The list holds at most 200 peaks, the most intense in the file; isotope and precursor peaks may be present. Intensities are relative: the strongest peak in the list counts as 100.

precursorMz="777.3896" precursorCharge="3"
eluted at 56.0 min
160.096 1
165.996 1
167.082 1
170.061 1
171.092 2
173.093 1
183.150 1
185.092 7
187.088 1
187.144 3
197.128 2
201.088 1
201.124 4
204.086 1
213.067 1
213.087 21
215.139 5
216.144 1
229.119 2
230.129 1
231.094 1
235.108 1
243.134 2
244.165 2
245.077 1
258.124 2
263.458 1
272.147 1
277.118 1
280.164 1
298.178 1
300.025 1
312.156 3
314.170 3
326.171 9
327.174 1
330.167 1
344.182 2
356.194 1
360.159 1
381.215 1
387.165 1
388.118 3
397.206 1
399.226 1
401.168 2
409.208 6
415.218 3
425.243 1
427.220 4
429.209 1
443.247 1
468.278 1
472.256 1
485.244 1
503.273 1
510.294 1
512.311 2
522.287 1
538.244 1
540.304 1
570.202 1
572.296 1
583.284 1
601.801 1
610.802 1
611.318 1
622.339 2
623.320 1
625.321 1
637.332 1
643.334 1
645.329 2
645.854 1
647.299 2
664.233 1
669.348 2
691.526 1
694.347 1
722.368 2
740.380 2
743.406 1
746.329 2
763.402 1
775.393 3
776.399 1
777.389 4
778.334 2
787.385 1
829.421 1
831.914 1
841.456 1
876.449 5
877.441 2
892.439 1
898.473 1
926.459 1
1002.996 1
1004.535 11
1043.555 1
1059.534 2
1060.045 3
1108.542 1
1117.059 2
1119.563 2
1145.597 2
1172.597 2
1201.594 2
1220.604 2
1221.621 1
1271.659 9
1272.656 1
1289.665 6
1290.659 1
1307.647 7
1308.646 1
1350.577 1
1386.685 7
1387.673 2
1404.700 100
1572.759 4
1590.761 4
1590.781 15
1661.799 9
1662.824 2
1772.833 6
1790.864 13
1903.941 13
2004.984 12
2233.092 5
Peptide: PDLTLEAWPSTDKTKREEVD
Match confidence: 0.99
PTMs: none | Mass error: +1.4 ppm | Intensity explained: 80% | Backbone bonds with an ion: 15 of 19 | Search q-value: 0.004 | Organism: Homo sapiens | Measured neutral mass: 2329.147 Da
Identified fragments: 173.093 [int(EA-CO)]; 185.092 [a2]; 187.144 [int(LT-CO)]; 197.128 [int(LT-H2O)]; 201.088 [int(EA)]; 201.124 [int(DL-CO)]; 213.087 [b2]; 215.139 [int(LT)]; 216.144 [int(LT) M+1]; 229.119 [int(DL)]; 230.129 [int(AW-CO)]; 243.134 [int(LE)]; 258.124 [int(AW)]; 298.178 [a3]; 312.156 [int(DLT-H2O)]; 314.170 [int(LEA)]; 326.171 [b3]; 327.174 [b3 M+1]; 330.167 [int(DLT)]; 344.182 [int(TLE)]; 387.165 [int(EAW)]; 399.226 [a4]; 401.168 [int(PSTD)]; 409.208 [b4-H2O]; 415.218 [int(TLEA)]; 427.220 [b4]; 443.247 [int(DLTL)]; 512.311 [a5]; 522.287 [b5-H2O]; 540.304 [b5]; 601.801 [y10-H2O²⁺]; 610.802 [y10²⁺]; 645.329 [y11-H2O²⁺]; 647.299 [y5]; 669.348 [b6]; 694.347 [y12-NH3²⁺]; 722.368 [b7-H2O]; 740.380 [b7]; 775.393 [y6]; 776.399 [y6 M+1]; 777.389 [precursor³⁺]; 787.385 [y13-NH3²⁺]; 876.449 [y7]; 926.459 [b8]; 1002.996 [y17²⁺]; 1004.535 [y8]; 1059.534 [y18²⁺]; 1060.045 [y18²⁺ M+1]; 1108.542 [y19-NH3²⁺]; 1117.059 [y19²⁺]; 1119.563 [y9]; 1220.604 [y10]; 1307.647 [y11]; 1308.646 [y11 M+1]; 1386.685 [y12-H2O]; 1404.700 [y12]; 1572.759 [y13-H2O]; 1590.781 [y13]; 1661.799 [y14]; 1772.833 [y15-H2O]; 1790.864 [y15]; 1903.941 [y16]; 2004.984 [y17]; 2233.092 [y19]

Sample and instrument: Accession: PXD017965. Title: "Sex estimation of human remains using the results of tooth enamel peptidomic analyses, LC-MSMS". Material from Homo sapiens was analysed. Sample conditions: material: tooth enamel (archaeological remains). No protease digestion was performed before the peptides were measured. Recorded on Q Exactive.